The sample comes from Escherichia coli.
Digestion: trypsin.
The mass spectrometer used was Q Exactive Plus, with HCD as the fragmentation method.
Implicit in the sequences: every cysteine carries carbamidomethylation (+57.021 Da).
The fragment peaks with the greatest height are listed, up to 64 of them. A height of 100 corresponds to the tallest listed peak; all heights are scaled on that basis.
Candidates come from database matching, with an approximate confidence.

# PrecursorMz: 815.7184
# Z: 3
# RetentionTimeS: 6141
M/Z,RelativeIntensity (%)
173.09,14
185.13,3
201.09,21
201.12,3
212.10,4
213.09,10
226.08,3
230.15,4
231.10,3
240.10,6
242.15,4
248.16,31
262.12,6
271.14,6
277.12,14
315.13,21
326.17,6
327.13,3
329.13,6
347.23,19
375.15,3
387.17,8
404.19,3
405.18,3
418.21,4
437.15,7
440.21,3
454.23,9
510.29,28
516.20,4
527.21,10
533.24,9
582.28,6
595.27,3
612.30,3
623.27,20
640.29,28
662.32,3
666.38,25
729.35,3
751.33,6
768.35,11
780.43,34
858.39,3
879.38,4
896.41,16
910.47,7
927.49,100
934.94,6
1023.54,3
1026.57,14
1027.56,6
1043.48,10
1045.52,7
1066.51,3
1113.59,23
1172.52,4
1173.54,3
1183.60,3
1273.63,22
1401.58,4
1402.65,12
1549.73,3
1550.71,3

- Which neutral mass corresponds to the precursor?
  The value is 2444.133 Da, the product of (m/z − 1.00728) and 3.

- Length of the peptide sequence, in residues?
  21 residues long.

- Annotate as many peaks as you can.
  173.09: a2; 201.09: b2; 201.12: internal VT; 212.10: internal NP; 213.09: internal PD; 230.15: y2-H2O; 242.15: internal IQ; 248.16: y2; 262.12: internal FN; 271.14: internal NGV; 277.12: internal FE; 315.13: b3; 326.17: internal PDI; 327.13: internal NPD; 347.23: y3; 387.17: internal QFE-H2O; 404.19: internal QQF; 405.18: internal QFE; 437.15: internal FEC; 440.21: internal NPDI; 454.23: internal PDIQ; 510.29: y4; 527.21: b5; 533.24: internal QQFE; 612.30: a6; 623.27: b6-NH3; 640.29: b6; 666.38: y6; 729.35: internal PDIQQF; 751.33: b7-NH3; 768.35: b7; 780.43: y7; 879.38: b8-NH3; 896.41: b8; 910.47: y8-NH3; 927.49: y8; 1043.48: b9; 1113.59: y10; 1172.52: b10; 1273.63: y11; 1401.58: b12-H2O; 1402.65: y12; 1549.73: y13

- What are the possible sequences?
  AENPDIQQFECSVFNGVYVTK
ID confidence: firm

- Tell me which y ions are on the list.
  y2, y3, y4, y6, y7, y8, y10, y11, y12 and y13.

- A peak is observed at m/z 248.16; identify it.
  Identity of m/z 248.16: y2 - the last 2 residues (TK), charge 1+.

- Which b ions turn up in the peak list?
  b2, b3, b5, b6, b7, b8, b9 and b10.

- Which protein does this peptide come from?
  Amidophosphoribosyltransferase (purF, P0AG16), residues 449 to 469.